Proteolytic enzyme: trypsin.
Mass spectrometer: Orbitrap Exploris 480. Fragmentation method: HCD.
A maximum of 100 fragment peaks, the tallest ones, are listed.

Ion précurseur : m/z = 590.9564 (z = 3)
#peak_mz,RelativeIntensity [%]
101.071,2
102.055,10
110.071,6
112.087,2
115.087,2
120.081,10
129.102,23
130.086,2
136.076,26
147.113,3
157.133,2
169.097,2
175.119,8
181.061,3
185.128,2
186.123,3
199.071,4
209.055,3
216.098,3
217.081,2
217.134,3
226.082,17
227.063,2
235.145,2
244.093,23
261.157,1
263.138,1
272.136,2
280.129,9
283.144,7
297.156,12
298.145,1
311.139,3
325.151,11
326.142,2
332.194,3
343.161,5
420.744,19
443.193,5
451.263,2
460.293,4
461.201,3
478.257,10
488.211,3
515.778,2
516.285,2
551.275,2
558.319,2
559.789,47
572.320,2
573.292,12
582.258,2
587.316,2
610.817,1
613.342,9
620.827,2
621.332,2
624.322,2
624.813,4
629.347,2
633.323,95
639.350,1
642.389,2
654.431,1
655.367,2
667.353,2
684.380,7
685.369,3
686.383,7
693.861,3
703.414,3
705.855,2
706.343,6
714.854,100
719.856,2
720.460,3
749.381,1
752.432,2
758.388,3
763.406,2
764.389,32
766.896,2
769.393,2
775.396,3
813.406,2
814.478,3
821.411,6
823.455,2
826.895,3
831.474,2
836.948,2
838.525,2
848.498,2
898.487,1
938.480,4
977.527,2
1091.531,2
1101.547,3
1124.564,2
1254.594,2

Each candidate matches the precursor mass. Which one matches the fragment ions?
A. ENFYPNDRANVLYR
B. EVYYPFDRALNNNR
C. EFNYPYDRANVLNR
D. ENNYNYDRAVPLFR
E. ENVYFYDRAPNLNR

Choose E, ENVYFYDRAPNLNR.

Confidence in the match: near certain, 99%
Fragment annotation: 102.055 (a1) | 112.087 (imm R-NH3) | 120.081 (imm F) | 136.076 (imm Y) | 169.097 (internal AP) | 175.119 (y1) | 216.098 (a2) | 226.082 (b2-H2O) | 235.145 (internal VY-CO) | 244.093 (b2) | 263.138 (internal VY) | 272.136 (y2-NH3) | 283.144 (internal YF-CO) | 311.139 (internal YF) | 325.151 (b3-H2O) | 343.161 (b3) | 420.744 (y7++) | 478.257 (y8++) | 488.211 (b4-H2O) | 516.285 (y4) | 551.275 (y9-NH3++) | 559.789 (y9++) | 613.342 (y5) | 624.322 (y10-H2O++) | 624.813 (y10-NH3++) | 633.323 (y10++) | 667.353 (y6-NH3) | 684.380 (y6) | 705.855 (y11-H2O++) | 706.343 (y11-NH3++) | 714.854 (y11++) | 764.389 (y12++) | 821.411 (y13++) | 823.455 (y7-NH3) | 938.480 (y8-NH3) | 1101.547 (y9-NH3)
Probable co-eluting peptide: SLRTDLKSELNEEQFIKANK [z=4] - 147.113 (y1) | 261.157 (y2) | 332.194 (y3) | 686.383 (b6) | 814.478 (b7) | 848.498 (y7)